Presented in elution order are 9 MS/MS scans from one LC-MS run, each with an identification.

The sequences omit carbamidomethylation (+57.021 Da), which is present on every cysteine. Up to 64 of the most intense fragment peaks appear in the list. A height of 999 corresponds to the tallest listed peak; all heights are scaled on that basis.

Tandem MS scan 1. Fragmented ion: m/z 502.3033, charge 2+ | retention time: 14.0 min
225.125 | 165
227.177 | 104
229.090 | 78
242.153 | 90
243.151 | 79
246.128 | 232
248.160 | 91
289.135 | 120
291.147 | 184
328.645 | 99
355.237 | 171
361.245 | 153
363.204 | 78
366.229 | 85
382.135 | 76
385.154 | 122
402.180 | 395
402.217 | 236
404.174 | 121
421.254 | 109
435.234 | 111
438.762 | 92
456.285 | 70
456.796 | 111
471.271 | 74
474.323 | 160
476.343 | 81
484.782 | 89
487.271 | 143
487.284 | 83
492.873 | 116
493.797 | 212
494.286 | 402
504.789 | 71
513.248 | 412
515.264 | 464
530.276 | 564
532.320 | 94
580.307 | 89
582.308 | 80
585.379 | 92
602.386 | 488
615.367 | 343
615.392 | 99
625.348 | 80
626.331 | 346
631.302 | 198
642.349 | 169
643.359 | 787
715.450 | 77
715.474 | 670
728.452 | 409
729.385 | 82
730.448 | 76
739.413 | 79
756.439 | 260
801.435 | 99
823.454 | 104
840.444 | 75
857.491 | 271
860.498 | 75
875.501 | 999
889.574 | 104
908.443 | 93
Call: KCIQILTK
Estimated probability: 0.99
Fragment matches: 227.177 -> IL internal, 248.160 -> y2, 289.135 -> b2, 361.245 -> y3, 402.180 -> CIQ internal, 402.217 -> b3, 474.323 -> y4, 513.248 -> b4-NH3, 515.264 -> CIQI internal, 530.276 -> b4, 602.386 -> y5, 615.367 -> a5, 625.348 -> b5-H2O, 626.331 -> b5-NH3, 643.359 -> b5, 715.474 -> y6, 728.452 -> a6, 739.413 -> b6-NH3, 756.439 -> b6, 857.491 -> b7, 875.501 -> y7

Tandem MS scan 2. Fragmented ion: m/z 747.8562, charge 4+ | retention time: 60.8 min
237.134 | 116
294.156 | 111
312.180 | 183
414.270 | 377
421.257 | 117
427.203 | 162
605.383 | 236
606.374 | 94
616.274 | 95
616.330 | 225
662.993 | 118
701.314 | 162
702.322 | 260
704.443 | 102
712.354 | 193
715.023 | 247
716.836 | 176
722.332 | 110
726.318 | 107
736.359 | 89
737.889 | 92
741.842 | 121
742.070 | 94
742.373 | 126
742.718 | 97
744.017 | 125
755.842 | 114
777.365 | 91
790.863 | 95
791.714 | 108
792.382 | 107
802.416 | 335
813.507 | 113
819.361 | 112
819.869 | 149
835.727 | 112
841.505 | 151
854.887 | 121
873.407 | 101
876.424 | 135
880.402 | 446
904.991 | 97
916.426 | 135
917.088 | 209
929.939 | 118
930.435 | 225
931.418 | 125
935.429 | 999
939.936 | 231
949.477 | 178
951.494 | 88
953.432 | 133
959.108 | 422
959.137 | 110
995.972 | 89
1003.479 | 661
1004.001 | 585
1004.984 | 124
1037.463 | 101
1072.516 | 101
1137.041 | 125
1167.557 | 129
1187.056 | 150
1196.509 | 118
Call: LAGENMTGAHKPYWHQSMFWSDLGPK
Estimated probability: 0.99
Fragment matches: 414.270 -> y4, 616.274 -> b6, 616.330 -> y6, 716.836 -> y12(2+), 791.714 -> y20(3+), 802.416 -> y7, 873.407 -> y22(3+), 916.426 -> y23(3+), 931.418 -> y15-NH3(2+), 935.429 -> y24(3+), 939.936 -> y15(2+), 949.477 -> y8, 959.108 -> y25(3+), 1072.516 -> y17(2+), 1167.557 -> y10, 1187.056 -> b20(2+)

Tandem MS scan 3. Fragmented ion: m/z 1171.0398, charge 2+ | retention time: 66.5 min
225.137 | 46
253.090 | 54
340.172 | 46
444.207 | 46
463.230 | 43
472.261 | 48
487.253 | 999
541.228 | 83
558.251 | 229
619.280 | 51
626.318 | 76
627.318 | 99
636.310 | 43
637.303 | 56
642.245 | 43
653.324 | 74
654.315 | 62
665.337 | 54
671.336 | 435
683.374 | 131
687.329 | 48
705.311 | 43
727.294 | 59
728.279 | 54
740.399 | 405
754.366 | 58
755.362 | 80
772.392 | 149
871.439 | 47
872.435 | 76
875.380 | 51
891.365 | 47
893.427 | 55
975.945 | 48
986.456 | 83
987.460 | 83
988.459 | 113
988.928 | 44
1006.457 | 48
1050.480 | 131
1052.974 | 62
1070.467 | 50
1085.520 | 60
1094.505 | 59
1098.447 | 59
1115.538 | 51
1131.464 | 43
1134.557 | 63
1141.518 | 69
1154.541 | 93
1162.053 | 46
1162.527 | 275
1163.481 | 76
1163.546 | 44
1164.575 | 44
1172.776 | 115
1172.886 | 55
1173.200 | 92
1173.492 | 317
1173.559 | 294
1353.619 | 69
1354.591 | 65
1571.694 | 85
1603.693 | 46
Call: LESNNITTDGFYDMGPVPEGGK
Estimated probability: 0.99
Fragment matches: 444.207 -> b4, 487.253 -> y5, 541.228 -> b5-NH3, 558.251 -> b5, 653.324 -> b6-H2O, 654.315 -> b6-NH3, 671.336 -> b6, 683.374 -> y7, 740.399 -> y8, 754.366 -> b7-H2O, 755.362 -> b7-NH3, 772.392 -> b7, 871.439 -> y9, 986.456 -> y10, 987.460 -> y10 iso1, 988.459 -> b9, 1006.457 -> y19(2+), 1162.527 -> p-NH3(2+), 1353.619 -> y13

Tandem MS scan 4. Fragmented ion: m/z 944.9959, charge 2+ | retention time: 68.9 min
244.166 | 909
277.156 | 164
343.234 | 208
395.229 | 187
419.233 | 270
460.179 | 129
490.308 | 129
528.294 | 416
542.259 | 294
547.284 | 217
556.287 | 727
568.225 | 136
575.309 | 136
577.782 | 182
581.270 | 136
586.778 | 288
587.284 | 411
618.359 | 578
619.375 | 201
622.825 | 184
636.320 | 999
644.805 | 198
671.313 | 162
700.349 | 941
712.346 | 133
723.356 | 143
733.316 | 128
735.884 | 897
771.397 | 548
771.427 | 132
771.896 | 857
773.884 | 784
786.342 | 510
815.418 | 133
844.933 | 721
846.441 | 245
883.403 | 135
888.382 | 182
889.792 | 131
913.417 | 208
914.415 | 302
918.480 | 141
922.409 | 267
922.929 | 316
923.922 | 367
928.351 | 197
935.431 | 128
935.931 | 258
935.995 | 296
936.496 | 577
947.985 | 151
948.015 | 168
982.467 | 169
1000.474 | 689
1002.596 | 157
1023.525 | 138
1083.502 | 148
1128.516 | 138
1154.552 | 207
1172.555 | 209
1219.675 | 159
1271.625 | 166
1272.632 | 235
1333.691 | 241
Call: SLFAHDDTITAVQFVPK
Estimated probability: 0.99
Fragment matches: 244.166 -> y2, 343.234 -> y3, 419.233 -> b4, 490.308 -> y4, 528.294 -> a5, 542.259 -> b10-H2O(2+), 556.287 -> b5, 577.782 -> b11-H2O(2+), 586.778 -> b11(2+), 587.284 -> b11(2+) iso1, 618.359 -> y5, 636.320 -> b12(2+), 671.313 -> b6, 700.349 -> b13(2+), 735.884 -> y13(2+), 771.397 -> y14(2+), 771.427 -> y7-NH3, 771.896 -> y14(2+) iso1, 773.884 -> b14(2+), 786.342 -> b7, 844.933 -> y15(2+), 935.995 -> p-H2O(2+), 936.496 -> p-H2O(2+) iso1, 982.467 -> b9-H2O, 1000.474 -> b9, 1002.596 -> y9, 1083.502 -> b10-H2O, 1154.552 -> b11-H2O, 1172.555 -> b11, 1271.625 -> b12, 1272.632 -> b12 iso1, 1333.691 -> y12

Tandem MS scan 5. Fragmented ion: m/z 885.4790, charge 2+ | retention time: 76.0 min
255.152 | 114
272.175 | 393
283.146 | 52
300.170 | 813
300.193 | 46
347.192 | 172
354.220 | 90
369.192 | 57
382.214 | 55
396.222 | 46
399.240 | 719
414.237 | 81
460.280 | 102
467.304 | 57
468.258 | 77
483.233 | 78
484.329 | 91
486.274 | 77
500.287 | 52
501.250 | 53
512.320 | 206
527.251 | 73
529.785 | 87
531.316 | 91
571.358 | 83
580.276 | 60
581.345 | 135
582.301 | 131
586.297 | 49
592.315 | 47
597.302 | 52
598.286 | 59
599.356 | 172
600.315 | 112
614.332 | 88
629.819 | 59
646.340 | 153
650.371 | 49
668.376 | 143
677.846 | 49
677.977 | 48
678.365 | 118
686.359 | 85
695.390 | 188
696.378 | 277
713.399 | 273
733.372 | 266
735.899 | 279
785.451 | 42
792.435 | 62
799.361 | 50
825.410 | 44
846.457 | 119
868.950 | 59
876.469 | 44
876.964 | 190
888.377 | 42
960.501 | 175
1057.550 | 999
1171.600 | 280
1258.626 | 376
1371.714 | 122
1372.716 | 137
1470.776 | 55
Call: WLVLSNPNLSDAIAEK
Estimated probability: 0.99
Fragment matches: 272.175 -> a2, 300.170 -> b2, 300.193 -> VLS internal, 347.192 -> y3, 399.240 -> b3, 414.237 -> VLSN internal, 460.280 -> y4, 484.329 -> a4, 512.320 -> b4, 531.316 -> y5, 571.358 -> a5, 581.345 -> b5-H2O, 586.297 -> y11(2+), 598.286 -> PNLSDA internal, 599.356 -> b5, 629.819 -> y12(2+), 646.340 -> y6, 677.846 -> y13-NH3(2+), 686.359 -> y13(2+), 695.390 -> b6-H2O, 696.378 -> b6-NH3, 713.399 -> b6, 733.372 -> y7, 735.899 -> y14(2+), 792.435 -> y15(2+), 846.457 -> y8, 876.469 -> p-H2O(2+), 876.964 -> p-NH3(2+), 960.501 -> y9, 1057.550 -> y10, 1171.600 -> y11, 1258.626 -> y12, 1371.714 -> y13, 1372.716 -> y13 iso1, 1470.776 -> y14

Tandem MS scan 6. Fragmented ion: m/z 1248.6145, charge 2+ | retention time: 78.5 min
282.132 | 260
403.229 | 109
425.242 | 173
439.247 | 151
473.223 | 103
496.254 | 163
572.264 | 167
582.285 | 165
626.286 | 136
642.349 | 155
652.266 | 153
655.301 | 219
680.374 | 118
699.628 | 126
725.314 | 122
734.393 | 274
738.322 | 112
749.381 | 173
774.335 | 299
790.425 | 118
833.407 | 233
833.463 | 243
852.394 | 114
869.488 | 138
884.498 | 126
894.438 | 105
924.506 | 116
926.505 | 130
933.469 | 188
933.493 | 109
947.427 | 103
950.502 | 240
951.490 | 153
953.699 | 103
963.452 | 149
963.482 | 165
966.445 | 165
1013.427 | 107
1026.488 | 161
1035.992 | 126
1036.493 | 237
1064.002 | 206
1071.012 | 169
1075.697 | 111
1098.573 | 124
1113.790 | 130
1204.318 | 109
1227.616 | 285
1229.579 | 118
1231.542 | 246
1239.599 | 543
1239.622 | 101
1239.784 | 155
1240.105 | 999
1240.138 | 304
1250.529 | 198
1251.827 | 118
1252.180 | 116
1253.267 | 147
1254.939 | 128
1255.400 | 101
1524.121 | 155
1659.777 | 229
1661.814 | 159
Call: ELIAGSHELGQDFEHVSMLLDR
Estimated probability: 0.90
Fragment matches: 403.229 -> y3, 734.393 -> y6, 833.463 -> y7, 950.502 -> b9, 963.452 -> y16(2+), 1026.488 -> y18-H2O(2+), 1071.012 -> y19(2+), 1239.599 -> p-H2O(2+), 1240.105 -> p-NH3(2+)

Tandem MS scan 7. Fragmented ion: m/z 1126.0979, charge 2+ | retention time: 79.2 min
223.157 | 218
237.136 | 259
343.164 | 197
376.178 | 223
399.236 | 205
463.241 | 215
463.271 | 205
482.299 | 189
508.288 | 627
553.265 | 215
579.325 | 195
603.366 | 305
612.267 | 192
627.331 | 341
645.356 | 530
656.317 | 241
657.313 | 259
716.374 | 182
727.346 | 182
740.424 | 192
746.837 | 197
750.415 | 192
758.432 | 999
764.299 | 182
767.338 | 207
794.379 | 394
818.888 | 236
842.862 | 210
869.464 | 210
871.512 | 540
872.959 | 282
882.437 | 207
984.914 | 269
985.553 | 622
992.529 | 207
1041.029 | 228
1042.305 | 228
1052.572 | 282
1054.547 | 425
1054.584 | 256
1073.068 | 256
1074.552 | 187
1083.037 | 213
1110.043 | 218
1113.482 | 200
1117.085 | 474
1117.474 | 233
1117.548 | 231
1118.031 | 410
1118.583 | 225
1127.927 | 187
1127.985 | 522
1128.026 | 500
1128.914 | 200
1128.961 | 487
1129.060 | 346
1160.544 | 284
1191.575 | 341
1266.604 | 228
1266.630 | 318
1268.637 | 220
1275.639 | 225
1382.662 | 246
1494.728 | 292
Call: AVVHTHLLNPDWLVNYFGR
Estimated probability: 0.90
Fragment matches: 399.236 -> WLV internal, 508.288 -> b5, 627.331 -> b6-H2O, 645.356 -> b6, 656.317 -> y5, 740.424 -> b7-H2O, 758.432 -> b7, 871.512 -> b8, 985.553 -> b9, 1041.029 -> y17(2+), 1054.547 -> y8, 1117.085 -> p-H2O(2+), 1266.630 -> y10

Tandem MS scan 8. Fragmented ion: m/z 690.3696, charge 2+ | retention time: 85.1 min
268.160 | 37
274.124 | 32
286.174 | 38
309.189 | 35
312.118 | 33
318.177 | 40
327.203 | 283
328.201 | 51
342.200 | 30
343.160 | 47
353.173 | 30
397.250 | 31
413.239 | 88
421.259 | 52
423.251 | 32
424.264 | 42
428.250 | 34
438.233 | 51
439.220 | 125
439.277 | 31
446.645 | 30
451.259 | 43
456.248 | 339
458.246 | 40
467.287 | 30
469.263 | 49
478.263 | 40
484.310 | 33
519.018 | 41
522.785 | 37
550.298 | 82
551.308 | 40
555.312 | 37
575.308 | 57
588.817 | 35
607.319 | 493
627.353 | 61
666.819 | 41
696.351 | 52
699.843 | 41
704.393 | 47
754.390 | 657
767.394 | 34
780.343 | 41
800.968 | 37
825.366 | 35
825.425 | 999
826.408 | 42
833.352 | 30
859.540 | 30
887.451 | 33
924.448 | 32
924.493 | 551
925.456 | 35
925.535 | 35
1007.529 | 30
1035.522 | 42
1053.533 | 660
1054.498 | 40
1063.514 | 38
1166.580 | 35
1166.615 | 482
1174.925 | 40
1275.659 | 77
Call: NVLEVAFGEFVR
Estimated probability: 0.99
Fragment matches: 309.189 -> b3-H2O, 327.203 -> b3, 342.200 -> VLE internal, 413.239 -> LEVA internal, 421.259 -> y3, 428.250 -> a4, 438.233 -> b4-H2O, 439.220 -> b4-NH3, 456.248 -> b4, 550.298 -> y4, 555.312 -> b5, 575.308 -> y10-NH3(2+), 607.319 -> y5, 754.390 -> y6, 825.425 -> y7, 924.493 -> y8, 1035.522 -> y9-H2O, 1053.533 -> y9, 1166.615 -> y10

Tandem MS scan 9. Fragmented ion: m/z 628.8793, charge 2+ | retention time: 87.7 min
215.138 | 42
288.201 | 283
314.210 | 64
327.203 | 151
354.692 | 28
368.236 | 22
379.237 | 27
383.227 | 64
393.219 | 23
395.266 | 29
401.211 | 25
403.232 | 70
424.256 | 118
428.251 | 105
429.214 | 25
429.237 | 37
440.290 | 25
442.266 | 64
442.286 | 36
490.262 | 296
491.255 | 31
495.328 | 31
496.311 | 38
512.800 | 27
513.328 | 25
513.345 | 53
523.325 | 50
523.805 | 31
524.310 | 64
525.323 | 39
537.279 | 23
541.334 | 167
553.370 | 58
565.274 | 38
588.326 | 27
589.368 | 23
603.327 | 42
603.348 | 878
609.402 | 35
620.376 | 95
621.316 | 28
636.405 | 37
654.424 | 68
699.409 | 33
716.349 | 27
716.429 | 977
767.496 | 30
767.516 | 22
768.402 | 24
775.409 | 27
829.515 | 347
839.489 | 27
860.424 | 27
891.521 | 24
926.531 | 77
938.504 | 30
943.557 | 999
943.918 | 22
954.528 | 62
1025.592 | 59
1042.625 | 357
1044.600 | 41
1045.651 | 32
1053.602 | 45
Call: TLVNLILSDLR
Estimated probability: 0.99
Fragment matches: 215.138 -> b2, 288.201 -> y2, 314.210 -> b3, 327.203 -> LVN internal, 403.232 -> y3, 428.251 -> b4, 429.237 -> ILSD internal, 440.290 -> LVNL internal, 490.262 -> y4, 523.325 -> b5-H2O, 524.310 -> b5-NH3, 541.334 -> b5, 603.348 -> y5, 620.376 -> p-NH3(2+), 636.405 -> b6-H2O, 654.424 -> b6, 699.409 -> y6-NH3, 716.429 -> y6, 767.496 -> b7, 829.515 -> y7, 926.531 -> y8-NH3, 943.557 -> y8, 1025.592 -> y9-NH3, 1042.625 -> y9

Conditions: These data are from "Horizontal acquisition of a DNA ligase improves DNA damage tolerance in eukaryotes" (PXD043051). The sample was prepared from Adineta vaga. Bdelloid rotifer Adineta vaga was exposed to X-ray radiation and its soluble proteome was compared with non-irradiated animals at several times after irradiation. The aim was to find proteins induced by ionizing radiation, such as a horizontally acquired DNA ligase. Conditions of this sample: material: whole animal soluble protein extract. Protease for the digest: trypsin. Instrument used: timsTOF Pro.